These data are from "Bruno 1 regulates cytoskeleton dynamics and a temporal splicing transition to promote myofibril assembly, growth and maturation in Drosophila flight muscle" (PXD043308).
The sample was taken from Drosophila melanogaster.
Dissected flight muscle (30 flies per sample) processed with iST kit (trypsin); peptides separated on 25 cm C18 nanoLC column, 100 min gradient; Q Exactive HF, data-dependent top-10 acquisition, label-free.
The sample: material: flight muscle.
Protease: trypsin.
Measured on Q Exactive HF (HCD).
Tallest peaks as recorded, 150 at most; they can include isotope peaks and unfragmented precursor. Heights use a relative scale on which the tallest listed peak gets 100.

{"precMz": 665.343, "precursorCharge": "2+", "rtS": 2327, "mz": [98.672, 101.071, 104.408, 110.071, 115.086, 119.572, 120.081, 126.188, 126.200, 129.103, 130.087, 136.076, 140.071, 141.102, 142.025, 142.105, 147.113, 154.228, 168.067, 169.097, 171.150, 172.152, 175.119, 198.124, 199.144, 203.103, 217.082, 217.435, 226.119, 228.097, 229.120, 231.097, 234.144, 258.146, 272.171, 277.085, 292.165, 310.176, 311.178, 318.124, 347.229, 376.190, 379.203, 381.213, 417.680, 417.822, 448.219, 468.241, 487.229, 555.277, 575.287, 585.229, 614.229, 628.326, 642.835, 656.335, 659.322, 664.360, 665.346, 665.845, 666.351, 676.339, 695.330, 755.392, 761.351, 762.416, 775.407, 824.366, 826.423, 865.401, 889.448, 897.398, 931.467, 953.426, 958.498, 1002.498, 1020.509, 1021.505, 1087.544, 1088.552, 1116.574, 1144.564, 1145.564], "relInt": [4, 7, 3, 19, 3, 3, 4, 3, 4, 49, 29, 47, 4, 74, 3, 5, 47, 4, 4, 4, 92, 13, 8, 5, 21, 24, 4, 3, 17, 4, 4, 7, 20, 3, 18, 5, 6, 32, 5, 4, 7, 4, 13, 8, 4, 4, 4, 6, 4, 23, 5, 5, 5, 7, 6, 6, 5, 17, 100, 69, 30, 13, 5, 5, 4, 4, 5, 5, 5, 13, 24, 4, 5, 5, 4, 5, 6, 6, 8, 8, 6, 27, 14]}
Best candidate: K(cam)GGGFATVSSAYK, probability 0.55; or (cam)-KGGGFATVSSAYK, probability 0.15; or another sequence or form, probability 0.30
The site of the modification is ambiguous.
Explained peaks for the leading candidate:
* 120.081 = immonium F
* 129.103 = y1-H2O+
* 130.087 = y1-NH3+
* 136.076 = immonium Y
* 147.113 = y1+
* 226.119 = b2-NH3+
* 272.171 = a3+
* 292.165 = y2-H2O+
* 310.176 = y2+
* 311.178 = y2+ isotope
* 379.203 = b8-H2O++
* 381.213 = y3+
* 468.241 = y4+
* 487.229 = b5-NH3+
* 555.277 = y5+
* 575.287 = b6+
* 656.335 = precursor-H2O++
* 659.322 = b7-NH3+
* 665.346 = precursor++
* 665.845 = precursor++ isotope
* 666.351 = precursor++ 2nd isotope
* 676.339 = b7+
* 755.392 = y7+
* 775.407 = b8+
* 826.423 = y8+
* 931.467 = b10-H2O+
* 1002.498 = b11-H2O+
* 1020.509 = b11+
* 1021.505 = b11+ isotope
* 1087.544 = y11+
* 1088.552 = y11+ isotope
* 1144.564 = y12+
* 1145.564 = y12+ isotope